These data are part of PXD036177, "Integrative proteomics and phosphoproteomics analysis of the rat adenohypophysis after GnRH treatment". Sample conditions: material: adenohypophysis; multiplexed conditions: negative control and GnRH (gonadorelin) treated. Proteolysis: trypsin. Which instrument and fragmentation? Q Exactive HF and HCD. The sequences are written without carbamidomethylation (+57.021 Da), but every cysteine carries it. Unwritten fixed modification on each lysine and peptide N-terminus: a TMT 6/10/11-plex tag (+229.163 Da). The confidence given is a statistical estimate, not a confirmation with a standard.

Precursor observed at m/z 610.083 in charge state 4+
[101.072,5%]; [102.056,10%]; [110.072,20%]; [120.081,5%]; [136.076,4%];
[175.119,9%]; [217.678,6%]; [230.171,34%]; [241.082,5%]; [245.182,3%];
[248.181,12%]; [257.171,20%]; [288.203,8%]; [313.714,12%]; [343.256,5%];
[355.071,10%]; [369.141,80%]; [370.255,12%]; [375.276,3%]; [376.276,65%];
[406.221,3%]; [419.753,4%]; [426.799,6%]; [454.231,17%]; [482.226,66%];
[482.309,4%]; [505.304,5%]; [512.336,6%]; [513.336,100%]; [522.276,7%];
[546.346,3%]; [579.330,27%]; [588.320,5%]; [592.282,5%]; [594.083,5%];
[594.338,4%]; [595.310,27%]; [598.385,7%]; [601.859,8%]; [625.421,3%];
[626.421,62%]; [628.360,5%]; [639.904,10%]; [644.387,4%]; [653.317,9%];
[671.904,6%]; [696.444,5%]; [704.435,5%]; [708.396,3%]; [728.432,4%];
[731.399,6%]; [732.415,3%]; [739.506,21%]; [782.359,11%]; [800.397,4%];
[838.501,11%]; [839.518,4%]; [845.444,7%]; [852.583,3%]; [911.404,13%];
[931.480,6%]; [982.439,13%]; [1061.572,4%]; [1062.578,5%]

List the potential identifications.
* EYMEEAIM[+15.9949]KPLDHK, 99%

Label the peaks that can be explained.
102.056 is immonium E | 110.072 is immonium H | 136.076 is immonium Y | 230.171 is whole tag | 257.171 is y_2^2 | 376.276 is y_1 | 419.753 is y_5^2 | 513.336 is y_2 | 522.276 is b_2 | 594.083 is p-CH4SO^4 | 594.338 is p-CH4SO^4 isotope | 598.385 is y_6^2 | 628.360 is y_3 | 639.904 is y_7-CH4SO^2 | 653.317 is b_3 | 671.904 is y_7^2 | 782.359 is b_4 | 838.501 is y_5 | 911.404 is b_5 | 982.439 is b_6

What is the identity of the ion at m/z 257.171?
The peak at m/z 257.171 comes from y_2^2, that is, the last 2 residues (HK), charge 2+.

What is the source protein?
6-pyruvoyl tetrahydrobiopterin synthase (Pts, P27213), residues 77 to 90.

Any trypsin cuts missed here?
There are none.

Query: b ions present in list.
b2, b3, b4, b5 and b6.